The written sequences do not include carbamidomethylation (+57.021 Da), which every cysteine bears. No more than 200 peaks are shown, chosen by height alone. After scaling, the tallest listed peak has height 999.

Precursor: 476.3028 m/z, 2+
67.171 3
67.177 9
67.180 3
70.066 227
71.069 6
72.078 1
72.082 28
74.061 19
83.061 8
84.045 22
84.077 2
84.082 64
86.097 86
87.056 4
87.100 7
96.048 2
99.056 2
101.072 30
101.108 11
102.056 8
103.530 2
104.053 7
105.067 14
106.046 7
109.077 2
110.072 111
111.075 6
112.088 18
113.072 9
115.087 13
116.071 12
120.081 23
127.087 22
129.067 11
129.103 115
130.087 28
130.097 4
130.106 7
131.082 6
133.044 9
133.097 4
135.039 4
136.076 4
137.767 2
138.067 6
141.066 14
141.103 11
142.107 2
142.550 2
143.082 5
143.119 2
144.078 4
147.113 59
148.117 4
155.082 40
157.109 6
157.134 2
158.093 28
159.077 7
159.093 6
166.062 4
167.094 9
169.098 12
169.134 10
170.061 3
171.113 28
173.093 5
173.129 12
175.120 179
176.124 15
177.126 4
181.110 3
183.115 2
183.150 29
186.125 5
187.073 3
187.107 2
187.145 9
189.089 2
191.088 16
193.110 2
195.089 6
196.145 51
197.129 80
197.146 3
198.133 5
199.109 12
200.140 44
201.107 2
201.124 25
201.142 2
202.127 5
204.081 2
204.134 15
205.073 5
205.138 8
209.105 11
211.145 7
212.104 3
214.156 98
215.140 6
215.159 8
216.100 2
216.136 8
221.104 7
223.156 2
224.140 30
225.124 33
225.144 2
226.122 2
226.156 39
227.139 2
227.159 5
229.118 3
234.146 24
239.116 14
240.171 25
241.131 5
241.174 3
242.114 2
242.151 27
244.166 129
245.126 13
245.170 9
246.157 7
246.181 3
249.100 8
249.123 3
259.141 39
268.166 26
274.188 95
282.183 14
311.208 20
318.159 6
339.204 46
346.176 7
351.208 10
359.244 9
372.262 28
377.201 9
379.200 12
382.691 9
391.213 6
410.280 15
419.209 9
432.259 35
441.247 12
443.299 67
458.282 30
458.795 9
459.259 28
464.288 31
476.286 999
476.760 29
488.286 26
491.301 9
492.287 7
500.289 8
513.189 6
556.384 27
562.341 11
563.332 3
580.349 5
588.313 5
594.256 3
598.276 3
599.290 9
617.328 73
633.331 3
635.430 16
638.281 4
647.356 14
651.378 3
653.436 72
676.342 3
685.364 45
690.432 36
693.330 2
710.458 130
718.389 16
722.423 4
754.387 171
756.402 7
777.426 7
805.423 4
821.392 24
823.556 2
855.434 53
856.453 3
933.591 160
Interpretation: QLGPIAKPK [99%]
Modified residues: none
Calculated mass: 950.5913 Da
Mass error: -0.3 ppm
Matched intensity: 32%
Cleavages seen: 7 of 8
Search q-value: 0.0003
Neutral mass: 950.591 Da
Order taken from the database: Q1-L2
Fragment annotation: P immonium 70.066, y7+ 710.458, y2+ 244.166, y1-H2O+ 129.103, a2+ 214.156, L/I immonium 86.097, y6+ 653.436, y4+ 443.299, K-NH3 immonium 84.082, y1+ 147.113, GPIA internal 339.204, y2-H2O+ 226.156, b7-H2O+ 690.432, b2-NH3+ 225.124, b2-H2O+ 224.140, a1+ 101.072, y3+ 372.262, y1-NH3+ 130.087, b2+ 242.151, y5+ 556.384, LGP internal 268.166, Q-NH3 immonium 84.045, PIAK internal 410.280, PIA internal 282.183, b4-NH3+ 379.200, K immonium 101.108, b6-H2O+ 562.341, y2+ isotope 245.170, b5-H2O+ 491.301, a2+ isotope 215.159, y1-H2O+ isotope 130.106, b5-NH3+ 492.287, L/I immonium isotope 87.100, P immonium isotope 71.069, b6+ 580.349, y2-H2O+ isotope 227.159, y1+ isotope 148.117, y2-NH3+ 227.139, b2-H2O+ isotope 225.144

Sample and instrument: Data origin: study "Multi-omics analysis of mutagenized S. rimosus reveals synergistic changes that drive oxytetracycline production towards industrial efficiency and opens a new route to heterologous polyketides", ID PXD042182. The sample is from Streptomyces rimosus subsp. rimosus. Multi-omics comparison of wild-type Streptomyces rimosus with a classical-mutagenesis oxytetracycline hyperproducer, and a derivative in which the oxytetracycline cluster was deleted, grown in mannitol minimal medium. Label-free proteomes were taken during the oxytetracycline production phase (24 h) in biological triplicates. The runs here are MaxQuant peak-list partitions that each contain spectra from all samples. Sample conditions: material: cells. Digestion was done with trypsin. Instrument: Q Exactive HF. Where isotope peaks gave a fragment's charge, it was converted to its singly charged m/z.